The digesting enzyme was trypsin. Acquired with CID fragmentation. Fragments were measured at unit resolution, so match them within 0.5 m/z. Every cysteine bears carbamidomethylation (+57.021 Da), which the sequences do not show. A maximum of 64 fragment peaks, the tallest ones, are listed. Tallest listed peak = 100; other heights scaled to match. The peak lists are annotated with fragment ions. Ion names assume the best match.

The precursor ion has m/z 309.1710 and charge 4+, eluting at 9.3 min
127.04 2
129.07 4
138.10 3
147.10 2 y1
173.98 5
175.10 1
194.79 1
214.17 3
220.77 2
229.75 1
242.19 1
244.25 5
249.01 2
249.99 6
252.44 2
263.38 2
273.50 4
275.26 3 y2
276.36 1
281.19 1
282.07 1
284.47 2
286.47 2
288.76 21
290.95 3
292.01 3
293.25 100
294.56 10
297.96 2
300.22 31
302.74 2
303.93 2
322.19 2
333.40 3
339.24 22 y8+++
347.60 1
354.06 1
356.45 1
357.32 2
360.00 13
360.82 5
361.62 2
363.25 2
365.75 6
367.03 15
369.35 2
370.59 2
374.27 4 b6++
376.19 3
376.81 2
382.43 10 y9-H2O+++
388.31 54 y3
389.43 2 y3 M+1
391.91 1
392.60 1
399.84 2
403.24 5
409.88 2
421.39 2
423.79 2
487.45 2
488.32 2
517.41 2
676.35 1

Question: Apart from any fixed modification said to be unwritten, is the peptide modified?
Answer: Yes, it bears oxidation on M2.

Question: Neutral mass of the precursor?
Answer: By the relation M = (m/z − 1.00728) × 4, M is 1232.655 Da.

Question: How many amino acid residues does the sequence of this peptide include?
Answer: 10 residues in total.

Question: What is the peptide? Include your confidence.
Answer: AM[Oxidation]RENEVIKK (confidence 99%)

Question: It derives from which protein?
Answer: Glutamine synthetase (glnA, P0A040), residues 400 to 409 (not unique: other genes encoding it, 3).

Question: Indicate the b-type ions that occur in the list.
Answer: b6.

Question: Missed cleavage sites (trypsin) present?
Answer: 2 missed: after R3 and K9.